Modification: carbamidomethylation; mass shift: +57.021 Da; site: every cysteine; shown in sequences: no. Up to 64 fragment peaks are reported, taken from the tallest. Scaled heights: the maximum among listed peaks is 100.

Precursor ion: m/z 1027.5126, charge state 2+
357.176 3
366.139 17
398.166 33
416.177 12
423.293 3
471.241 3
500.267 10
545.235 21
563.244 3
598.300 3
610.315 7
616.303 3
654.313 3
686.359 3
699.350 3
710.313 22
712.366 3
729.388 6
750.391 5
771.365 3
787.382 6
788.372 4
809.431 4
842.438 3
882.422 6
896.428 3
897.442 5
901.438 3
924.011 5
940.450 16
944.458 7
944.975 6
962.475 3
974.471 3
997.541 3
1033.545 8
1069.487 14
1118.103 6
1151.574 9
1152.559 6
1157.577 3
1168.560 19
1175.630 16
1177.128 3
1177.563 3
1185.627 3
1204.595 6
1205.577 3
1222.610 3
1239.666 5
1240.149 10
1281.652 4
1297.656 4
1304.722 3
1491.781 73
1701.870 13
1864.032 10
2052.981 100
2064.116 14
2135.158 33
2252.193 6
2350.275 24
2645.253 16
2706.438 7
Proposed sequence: [Acetyl]-AASGSFPLLVEGSWGPDPPK - 90%
Theoretical neutral mass: 2053.0157 Da
Mass error: -2.4 ppm
Intensity explained: 31%
Bonds covered: 7 of 19
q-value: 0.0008
Source protein: Protein mono-ADP-ribosyltransferase PARP14 (Parp14, Q2EMV9)
Position in protein: 2-21
Labelled peaks: y(14) = 1491.781, b(5)-H2O = 398.166, b(6)-H2O = 545.235, y(11) = 1168.560, y(9) = 940.450, y(10) = 1069.487, b(5) = 416.177, y(6) = 610.315, y(12) = 1281.652, b(6) = 563.244, int PLLV = 423.293, y(19)-NH3²⁺ = 962.475

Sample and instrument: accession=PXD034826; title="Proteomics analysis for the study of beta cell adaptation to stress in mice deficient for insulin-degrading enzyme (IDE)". Organism(s): Mus musculus. The sample: strain: NOD; material: pancreatic islets. Enzyme: trypsin. The data come from timsTOF. Charge deconvolution was applied to those fragments whose charge was readable.